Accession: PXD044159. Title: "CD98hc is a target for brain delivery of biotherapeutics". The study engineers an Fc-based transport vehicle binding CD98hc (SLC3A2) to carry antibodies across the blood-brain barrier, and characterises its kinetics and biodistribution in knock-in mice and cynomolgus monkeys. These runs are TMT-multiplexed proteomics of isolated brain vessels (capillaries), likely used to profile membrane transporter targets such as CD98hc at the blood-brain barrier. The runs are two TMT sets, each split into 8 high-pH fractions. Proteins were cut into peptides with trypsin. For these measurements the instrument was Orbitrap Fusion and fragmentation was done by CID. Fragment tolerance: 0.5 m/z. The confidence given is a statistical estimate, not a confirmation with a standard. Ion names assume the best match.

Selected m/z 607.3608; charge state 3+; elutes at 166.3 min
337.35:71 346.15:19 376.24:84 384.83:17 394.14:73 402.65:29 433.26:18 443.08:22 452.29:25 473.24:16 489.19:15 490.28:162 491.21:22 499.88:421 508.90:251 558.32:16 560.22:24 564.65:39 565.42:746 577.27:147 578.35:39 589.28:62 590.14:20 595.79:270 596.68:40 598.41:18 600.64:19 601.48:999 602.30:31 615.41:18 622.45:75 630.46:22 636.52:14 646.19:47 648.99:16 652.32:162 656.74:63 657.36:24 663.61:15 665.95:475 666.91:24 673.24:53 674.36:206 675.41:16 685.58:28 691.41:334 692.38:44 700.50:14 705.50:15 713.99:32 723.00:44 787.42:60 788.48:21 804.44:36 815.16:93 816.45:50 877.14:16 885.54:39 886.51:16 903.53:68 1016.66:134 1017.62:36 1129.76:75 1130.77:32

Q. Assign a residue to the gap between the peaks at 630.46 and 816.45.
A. The match is tryptophan (W): gap 185.99, residue mass 186.08.

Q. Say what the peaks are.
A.
- y1, 376.24
- y2, 490.28
- y3, 577.27
- y4, 691.41
- y5, 804.44
- y8 2+, 595.79
- y9 2+, 652.32
- b4, 630.46
- b5, 816.45
- b6, 903.53
- b6 2+, 452.29
- b7, 1016.66
- b7 2+, 508.90
- b8, 1129.76
- b8 2+, 565.42
- b9 2+, 622.45
- b10 2+, 665.95
- b11 2+, 723.00
- y4-NH3, 674.36
- y5-NH3, 787.42
- b6-H2O, 885.54
- b7-H2O 2+, 499.88
- b11-H2O 2+, 713.99
- parent-H2O 3+, 601.48
- y2 isotope, 491.21
- y3 isotope, 578.35
- y4-NH3 isotope, 675.41
- y4 isotope, 692.38
- b6-H2O isotope, 886.51
- b7 isotope, 1017.62
- b8 isotope, 1130.77

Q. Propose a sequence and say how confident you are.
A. {"[+229.1629]-TVSLWSLINSNK[+229.1629]": "very high"}

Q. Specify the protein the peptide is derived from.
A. Myotubularin (MTM1, Q13496), residues 495 to 506.

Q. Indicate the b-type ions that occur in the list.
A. b4, b5, b6, b7, b8, b9, b10 and b11.

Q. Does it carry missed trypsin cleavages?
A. None.

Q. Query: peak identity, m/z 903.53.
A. At m/z 903.53 the ion is b6, which denotes the first 6 residues (TVSLWS), charge 1+.